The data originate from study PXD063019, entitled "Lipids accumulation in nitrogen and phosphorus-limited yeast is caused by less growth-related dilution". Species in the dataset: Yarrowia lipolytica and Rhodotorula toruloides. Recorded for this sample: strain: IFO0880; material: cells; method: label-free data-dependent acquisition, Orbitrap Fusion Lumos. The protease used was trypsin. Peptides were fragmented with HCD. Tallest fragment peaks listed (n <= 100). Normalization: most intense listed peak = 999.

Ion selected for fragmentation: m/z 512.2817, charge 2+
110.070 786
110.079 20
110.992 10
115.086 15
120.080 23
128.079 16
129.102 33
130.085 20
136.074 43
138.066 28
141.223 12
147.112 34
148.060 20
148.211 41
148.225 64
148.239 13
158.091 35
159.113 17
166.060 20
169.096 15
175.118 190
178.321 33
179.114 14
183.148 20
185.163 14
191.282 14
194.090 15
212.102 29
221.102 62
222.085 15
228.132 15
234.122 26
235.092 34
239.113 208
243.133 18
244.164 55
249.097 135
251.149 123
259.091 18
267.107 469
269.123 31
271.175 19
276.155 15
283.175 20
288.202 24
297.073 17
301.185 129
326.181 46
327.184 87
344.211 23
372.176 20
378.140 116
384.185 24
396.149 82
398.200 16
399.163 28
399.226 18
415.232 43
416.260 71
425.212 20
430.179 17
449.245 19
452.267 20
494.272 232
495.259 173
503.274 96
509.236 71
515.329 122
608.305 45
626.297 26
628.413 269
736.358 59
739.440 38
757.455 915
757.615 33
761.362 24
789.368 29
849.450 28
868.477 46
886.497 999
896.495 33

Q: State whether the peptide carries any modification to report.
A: None.

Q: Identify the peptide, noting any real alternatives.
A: HEELVQLR
Certainty: high
Other candidates: n/a

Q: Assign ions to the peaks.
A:
imm(H)	110.070
y1-NH3	158.091
y1	175.118
int. VQ	228.132
a2	239.113
int. EL	243.133
b2-H2O	249.097
int. EE	259.091
b2	267.107
y2-NH3	271.175
y2	288.202
int. EEL	372.176
b3-H2O	378.140
b3	396.149
y3	416.260
prec-H2O++	503.274
b4	509.236
y4	515.329
b5	608.305
y5	628.413
b6	736.358
y6-H2O	739.440
y6	757.455
b7	849.450
y7-H2O	868.477
y7	886.497

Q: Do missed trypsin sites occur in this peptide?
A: No missed cleavages.

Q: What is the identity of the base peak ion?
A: The ion y7 gives the peak at m/z 886.497; it corresponds to the last 7 residues (EELVQLR), charge 1+.